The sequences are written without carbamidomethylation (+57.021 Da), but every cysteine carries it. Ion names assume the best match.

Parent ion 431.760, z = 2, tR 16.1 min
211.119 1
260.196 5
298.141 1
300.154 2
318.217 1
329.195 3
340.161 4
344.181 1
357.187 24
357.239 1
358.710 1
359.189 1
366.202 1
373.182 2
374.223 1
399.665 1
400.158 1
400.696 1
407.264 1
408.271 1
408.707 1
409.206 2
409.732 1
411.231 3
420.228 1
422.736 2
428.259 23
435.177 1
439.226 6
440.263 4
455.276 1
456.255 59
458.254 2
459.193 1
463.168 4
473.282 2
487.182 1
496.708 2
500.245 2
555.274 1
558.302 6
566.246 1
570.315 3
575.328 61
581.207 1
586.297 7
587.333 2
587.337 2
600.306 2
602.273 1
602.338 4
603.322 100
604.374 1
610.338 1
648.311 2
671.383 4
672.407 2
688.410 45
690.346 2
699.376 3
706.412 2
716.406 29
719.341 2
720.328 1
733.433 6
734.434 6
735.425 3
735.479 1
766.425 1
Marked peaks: 603.322 is b5, 575.328 is a5, 456.255 is b4, 688.410 is a6, 716.406 is b6, 357.187 is b3, 428.259 is a4, 586.297 is b5-NH3, 439.226 is b4-NH3, 260.196 is y2, 340.161 is b3-NH3, 329.195 is a3, 699.376 is b6-NH3, 300.154 is internal AEV, 706.412 is y6, 358.710 is b6²⁺, 211.119 is b2-NH3, 407.264 is y3
Leading candidate: RAEVFLK
How sure: 90%
PTMs: none
Chemical formula: C40H67N11O10
Calculated mass: 861.5072 Da
Intensity explained: 78%
Source protein: Transcription termination/antitermination protein NusA (nusA, A0A444VV84)
Location: 307-313
Precursor neutral mass: 861.505 Da

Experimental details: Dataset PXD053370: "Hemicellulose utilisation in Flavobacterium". Species: Flavobacterium sp. F52. The sample: strain: DSM2064 (UW101); material: whole cells; medium: minimal A medium with glucose. Digest: trypsin. Instrument of acquisition: Orbitrap Fusion.